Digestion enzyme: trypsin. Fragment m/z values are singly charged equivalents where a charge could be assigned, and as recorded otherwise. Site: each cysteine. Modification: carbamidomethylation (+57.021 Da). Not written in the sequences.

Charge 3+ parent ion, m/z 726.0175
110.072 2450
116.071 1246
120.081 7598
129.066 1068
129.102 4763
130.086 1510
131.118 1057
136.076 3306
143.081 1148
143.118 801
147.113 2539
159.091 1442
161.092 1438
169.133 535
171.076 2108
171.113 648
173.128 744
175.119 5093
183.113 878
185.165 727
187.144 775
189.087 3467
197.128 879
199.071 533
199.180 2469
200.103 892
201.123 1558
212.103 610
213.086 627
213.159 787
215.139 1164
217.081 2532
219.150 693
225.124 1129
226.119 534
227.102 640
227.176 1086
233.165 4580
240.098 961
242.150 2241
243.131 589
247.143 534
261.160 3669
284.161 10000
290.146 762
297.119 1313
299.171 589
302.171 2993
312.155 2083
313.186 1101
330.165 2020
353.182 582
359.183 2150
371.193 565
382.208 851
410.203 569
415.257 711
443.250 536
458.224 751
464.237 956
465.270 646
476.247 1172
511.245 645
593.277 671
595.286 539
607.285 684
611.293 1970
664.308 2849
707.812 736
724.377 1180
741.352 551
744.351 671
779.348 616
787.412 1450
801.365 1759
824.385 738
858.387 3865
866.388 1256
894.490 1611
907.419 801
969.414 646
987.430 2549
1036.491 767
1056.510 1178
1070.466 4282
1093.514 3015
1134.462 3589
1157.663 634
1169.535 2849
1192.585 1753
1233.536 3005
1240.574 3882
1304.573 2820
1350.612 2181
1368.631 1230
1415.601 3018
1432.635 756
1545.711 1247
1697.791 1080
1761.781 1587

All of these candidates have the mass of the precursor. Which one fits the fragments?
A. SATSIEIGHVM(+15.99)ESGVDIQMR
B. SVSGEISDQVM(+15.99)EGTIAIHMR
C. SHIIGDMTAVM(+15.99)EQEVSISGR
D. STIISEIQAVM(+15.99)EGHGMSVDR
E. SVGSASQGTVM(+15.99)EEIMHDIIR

D

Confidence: confident
Fragment matches: 175.119: y1, 290.146: y2, 476.247: y4, 607.285: y5, 664.308: y6, 801.365: y7, 858.387: y8, 987.430: y9, 1134.462: y10, 1233.536: y11, 1304.573: y12, 1432.635: y13, 1545.711: y14, 1761.781: y16, 189.087: b2, 302.171: b3, 415.257: b4, 969.414: y9-H2O, 1070.466: y10-CH4SO, 1169.535: y11-CH4SO, 1240.574: y12-CH4SO, 1368.631: y13-CH4SO, 1415.601: y13-NH3, 707.812: y13-H2O²⁺, 1697.791: y16-CH4SO, 1036.491: y19-NH3²⁺, 171.076: b2-H2O, 284.161: b3-H2O, 161.092: a2, 299.171: internal-QAV, 312.155: internal-ISE-H2O, 313.186: internal-IQA, 330.165: internal-ISE, 353.182: internal-EIQ-H2O, 371.193: internal-EIQ, 443.250: internal-IISE, 458.224: internal-SEIQ, 110.072: H immonium